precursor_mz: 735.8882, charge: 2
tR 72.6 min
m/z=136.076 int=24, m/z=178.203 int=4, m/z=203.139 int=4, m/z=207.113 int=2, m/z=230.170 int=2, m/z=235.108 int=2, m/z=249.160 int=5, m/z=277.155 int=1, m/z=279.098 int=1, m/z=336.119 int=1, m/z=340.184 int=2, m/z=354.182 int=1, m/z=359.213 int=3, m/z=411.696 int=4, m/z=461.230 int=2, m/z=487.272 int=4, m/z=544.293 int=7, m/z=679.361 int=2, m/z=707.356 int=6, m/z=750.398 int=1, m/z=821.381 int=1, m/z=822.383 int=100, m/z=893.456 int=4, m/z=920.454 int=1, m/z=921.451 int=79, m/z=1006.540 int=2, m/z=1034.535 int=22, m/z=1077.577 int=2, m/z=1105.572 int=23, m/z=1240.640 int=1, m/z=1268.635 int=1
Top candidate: (+229.16)-EQGYDVIAYLA
Confidence: secure, 99%
Mods: a TMT 6/10/11-plex tag on the N-terminus; Elemental formula: C65[13C]4H104N13[15N]O21; Error: +0.9 ppm; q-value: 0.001; Protein's organism: Mus musculus; Precursor neutral mass: 1469.762 Da; Specificity: one end was not made by the enzyme
Ion assignments: 136.076 is immonium Y | 203.139 is y2 | 207.113 is int(AY-CO) | 230.170 is cleaved tag | 235.108 is int(AY) | 249.160 is int(YL-CO) | 277.155 is int(YL) | 279.098 is int(YD) | 336.119 is int(GYD) | 359.213 is b1 | 487.272 is b2 | 544.293 is b3 | 679.361 is a4 | 707.356 is b4 | 822.383 is b5 | 893.456 is a6 | 921.451 is b6 | 1006.540 is a7 | 1034.535 is b7 | 1077.577 is a8 | 1105.572 is b8 | 1240.640 is a9 | 1268.635 is b9

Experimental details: Sample origin: Mus musculus. Sample details: run type: fraction series; material: liver; genotype: Hlcs floxed; time: 24 h fasted; tmt mix: eGFP-injected control and iCre-injected Hlcs liver knockout; fraction: 15. The digestion used trypsin. Mass spectrometer Orbitrap Fusion Lumos, fragmentation HCD.